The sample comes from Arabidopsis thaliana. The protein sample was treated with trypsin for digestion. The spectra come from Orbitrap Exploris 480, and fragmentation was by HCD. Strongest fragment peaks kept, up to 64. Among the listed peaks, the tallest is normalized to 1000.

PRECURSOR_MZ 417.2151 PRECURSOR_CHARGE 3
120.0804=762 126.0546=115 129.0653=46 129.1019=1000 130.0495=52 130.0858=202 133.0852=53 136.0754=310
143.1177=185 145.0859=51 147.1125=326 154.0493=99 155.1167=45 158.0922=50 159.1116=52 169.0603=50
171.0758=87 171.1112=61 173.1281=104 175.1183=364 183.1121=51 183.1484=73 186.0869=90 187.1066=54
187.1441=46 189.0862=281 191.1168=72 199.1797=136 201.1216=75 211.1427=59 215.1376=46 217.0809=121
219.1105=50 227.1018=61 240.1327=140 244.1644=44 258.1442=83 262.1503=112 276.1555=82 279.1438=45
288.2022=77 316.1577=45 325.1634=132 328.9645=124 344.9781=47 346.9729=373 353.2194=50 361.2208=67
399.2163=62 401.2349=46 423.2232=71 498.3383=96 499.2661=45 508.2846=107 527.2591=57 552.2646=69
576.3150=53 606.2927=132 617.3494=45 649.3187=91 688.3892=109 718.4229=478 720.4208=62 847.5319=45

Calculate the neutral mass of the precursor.
It is 1248.623 Da, since (m/z − 1.00728) × 3 gives that value.

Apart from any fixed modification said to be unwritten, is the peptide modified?
No, there is none to report.

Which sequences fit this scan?
EKLETPEFEK
Reliability: very strong

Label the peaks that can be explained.
120.08 → immonium F
129.10 → y1-H2O+
130.09 → y1-NH3+
147.11 → y1+
240.13 → b2-H2O+
258.14 → b2+
276.16 → y2+
316.16 → y5-H2O++
325.16 → y5++
353.22 → b3-H2O+
423.22 → y3+
552.26 → y4+
649.32 → y5+

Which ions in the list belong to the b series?
b2.

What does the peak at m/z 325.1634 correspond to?
m/z: 325.1634 | Ion: y5++ | Description: the last 5 residues (PEFEK), charge 2+

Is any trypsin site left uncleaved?
The chain stayed uncut after K2, which makes 1.

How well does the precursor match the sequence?
The theoretical value, m/z 417.2152, yields a relative error of -0.2 ppm.